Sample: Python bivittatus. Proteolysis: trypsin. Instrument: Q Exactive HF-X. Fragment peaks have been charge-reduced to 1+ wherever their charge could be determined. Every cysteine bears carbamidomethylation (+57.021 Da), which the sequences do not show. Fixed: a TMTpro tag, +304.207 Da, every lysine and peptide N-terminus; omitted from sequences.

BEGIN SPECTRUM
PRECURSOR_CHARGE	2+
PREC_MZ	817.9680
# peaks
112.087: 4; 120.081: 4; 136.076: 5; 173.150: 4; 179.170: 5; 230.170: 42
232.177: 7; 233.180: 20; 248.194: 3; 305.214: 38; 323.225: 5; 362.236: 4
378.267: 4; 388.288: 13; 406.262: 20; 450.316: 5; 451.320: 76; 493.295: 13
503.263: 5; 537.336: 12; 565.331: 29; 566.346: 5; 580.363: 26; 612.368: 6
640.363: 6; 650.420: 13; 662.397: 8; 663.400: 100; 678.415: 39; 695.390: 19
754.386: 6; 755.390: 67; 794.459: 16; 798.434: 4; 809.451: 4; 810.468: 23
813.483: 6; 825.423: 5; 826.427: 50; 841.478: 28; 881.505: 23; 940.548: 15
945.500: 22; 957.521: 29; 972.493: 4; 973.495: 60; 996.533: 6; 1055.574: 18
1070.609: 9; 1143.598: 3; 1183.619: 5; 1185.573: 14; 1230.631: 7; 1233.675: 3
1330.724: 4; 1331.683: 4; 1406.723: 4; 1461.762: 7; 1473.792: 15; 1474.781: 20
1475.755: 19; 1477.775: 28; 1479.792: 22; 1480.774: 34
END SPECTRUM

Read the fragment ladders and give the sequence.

For precursor m/z 817.9680 and charge 2+: neutral mass 1633.921 Da.

y series read C-terminus first; origin at water plus a proton (19.018):
y1 451.320: +432.302 = K(+304.21)
y2 580.363: +129.043 = E
y3 695.390: +115.027 = D
y4 794.459: +99.069 = V
y5 957.521: +163.062 = Y
y6 1070.609: +113.088 = L/I
y7 1233.675: +163.066 = Y
Delta (MH+ - last y): 401.25 = P with the terminal +304.21

The b ions, taken from the N-terminus, build up from a proton (1.007):
b2 565.331: +564.324 = possibly L/I + M(+15.99), or P + Y, after taking off the terminal +304.21 (order not shown)
b3 678.415: +113.084 = L/I
b4 841.478: +163.063 = Y
b5 940.548: +99.070 = V
b6 1055.574: +115.026 = D
Remainder from the last b ion to MH+ minus water: 561.34 = possibly E + K(+304.21) (order not shown)

The matched peptide is PYIYVDEK, calculated mass 1633.921 Da. The mass differences alone cannot distinguish L from I.

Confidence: 99%
Fragment ions: 136.076 (imm(Y)), 305.214 (cleaved tag), 451.320 (y1), 537.336 (a2), 565.331 (b2), 580.363 (y2), 650.420 (a3), 678.415 (b3), 695.390 (y3), 794.459 (y4), 809.451 (parent-NH3++), 813.483 (a4), 841.478 (b4), 940.548 (b5), 957.521 (y5), 1055.574 (b6), 1070.609 (y6), 1233.675 (y7)